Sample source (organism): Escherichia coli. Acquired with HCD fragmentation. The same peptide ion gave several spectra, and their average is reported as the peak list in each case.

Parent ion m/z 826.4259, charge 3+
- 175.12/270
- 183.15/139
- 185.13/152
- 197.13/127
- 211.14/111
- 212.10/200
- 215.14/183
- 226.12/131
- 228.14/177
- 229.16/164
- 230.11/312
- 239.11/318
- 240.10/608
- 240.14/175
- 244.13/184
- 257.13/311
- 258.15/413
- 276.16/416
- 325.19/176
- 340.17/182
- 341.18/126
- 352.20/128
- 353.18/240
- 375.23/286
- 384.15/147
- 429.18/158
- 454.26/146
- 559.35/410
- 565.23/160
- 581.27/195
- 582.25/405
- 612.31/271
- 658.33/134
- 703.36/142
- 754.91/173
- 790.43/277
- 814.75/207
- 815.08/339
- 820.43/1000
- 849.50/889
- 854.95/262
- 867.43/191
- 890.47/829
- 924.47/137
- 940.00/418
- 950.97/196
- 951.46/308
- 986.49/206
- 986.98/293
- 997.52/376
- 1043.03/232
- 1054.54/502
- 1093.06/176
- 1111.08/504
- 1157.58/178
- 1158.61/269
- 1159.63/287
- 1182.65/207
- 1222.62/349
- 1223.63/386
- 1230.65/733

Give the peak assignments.
precursor-H2O+++ 820.43
y16++ 890.47
b2-NH3 240.10
y20++ 1111.08
y19++ 1054.54
y17++ 940.00
y2 276.16
y2-H2O 258.15
y5 559.35
b5-NH3 582.25
y18++ 997.52
b2-H2O 239.11
b2 257.13
b9-H2O 951.46
b18-NH3++ 986.98
y3 375.23
y14++ 790.43
y15++ 854.95
b3-NH3 353.18
b19-H2O++ 1043.03
b18-H2O++ 986.49
b17-H2O++ 950.97
b5-H2O 581.27
b21-NH3++ 1157.58
internal-LN 228.14
b20-NH3++ 1093.06
y13++ 754.91
internal-AL 185.13
y19+++ 703.36
b3-H2O 352.20

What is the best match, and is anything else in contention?
QQLNDVAEAHELLRDADALVEK
Estimated confidence: almost certain